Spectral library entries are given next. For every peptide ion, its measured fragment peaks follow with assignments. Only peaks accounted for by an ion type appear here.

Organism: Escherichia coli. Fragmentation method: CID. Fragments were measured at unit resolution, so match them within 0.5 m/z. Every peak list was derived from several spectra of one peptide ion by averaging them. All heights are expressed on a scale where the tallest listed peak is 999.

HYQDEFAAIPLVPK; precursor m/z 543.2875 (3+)
244.30 98 y2
277.30 66 y5(2+)
343.30 36 y3
404.80 56 y8(2+)
410.70 121 b6(2+)
446.40 532 b7(2+)
478.40 86 y9(2+)
481.80 512 b8(2+)
553.30 999 y5
554.30 249 y5 13C
587.00 43 b10(2+)
666.50 320 y6
667.40 124 y6 13C
673.30 249 b5
674.40 88 b5 13C
693.10 325 b12(2+)
737.50 422 y7
738.60 147 y7 13C
808.60 112 y8
820.40 260 b6
821.40 98 b6 13C
891.40 151 b7
892.40 60 b7 13C
962.40 505 b8
963.50 232 b8 13C
1075.50 86 b9
1076.50 44 b9 13C
ID confidence: almost certain, 99%

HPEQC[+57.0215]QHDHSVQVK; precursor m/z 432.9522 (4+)
374.30 49 y3
419.50 134 b10(3+)
473.40 42 y4
492.30 29 b4
525.50 741 y13-H2O(3+)
531.40 999 y13(3+)
560.30 52 y5
ID confidence: almost certain, 99%

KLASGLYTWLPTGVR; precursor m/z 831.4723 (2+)
382.20 124 b4-H2O
511.30 73 y5-H2O
512.30 96 y5-NH3
529.30 999 y5
530.30 206 y5 13C
570.30 188 b6
642.40 413 y6
643.50 124 y6 13C
733.50 259 b7
734.50 106 b7 13C
767.40 127 y14(2+)
822.20 602 prec-H2O(2+)
929.60 590 y8
930.60 215 y8 13C
1020.40 155 b9
1021.60 80 b9 13C
1092.50 804 y9
1093.60 248 y9 13C
1115.50 70 b10-H2O
1116.40 78 b10-NH3
1133.50 643 b10
1134.60 133 b10 13C
1205.40 84 y10
1262.60 180 y11
1349.60 262 y12
1420.70 309 y13
1421.60 204 y13 13C
1487.60 81 b14
1533.80 95 y14
ID confidence: almost certain, 99%

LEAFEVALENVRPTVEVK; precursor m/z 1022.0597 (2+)
654.40 102 y6-H2O
672.40 523 y6
673.30 135 y6 13C
727.30 147 y13(2+)
760.30 160 b7
792.20 124 y14(2+)
810.50 132 y7-H2O
828.40 697 y7
829.50 238 y7 13C
873.30 97 b8
901.20 663 y16(2+)
927.60 240 y8
928.60 104 y8 13C
965.60 91 y17(2+)
1041.60 525 y9
1042.50 310 y9 13C
1152.50 158 y10-H2O
1170.60 736 y10
1171.60 353 y10 13C
1215.40 227 b11
1216.30 108 b11 13C
1266.70 89 y11-NH3
1283.70 660 y11
1284.70 348 y11 13C
1336.70 105 y12-H2O
1337.70 166 y12-NH3
1338.60 108 y12-NH3 13C
1354.70 999 y12
1355.70 634 y12 13C
1371.60 899 b12
1372.60 646 b12 13C
1453.80 306 y13
1454.80 216 y13 13C
1582.70 110 y14
1583.80 111 y14 13C
1668.70 149 b15
1669.80 146 b15 13C
1797.80 523 b16
1798.70 511 b16 13C
1896.90 175 b17
1897.90 148 b17 13C
ID confidence: almost certain, 99%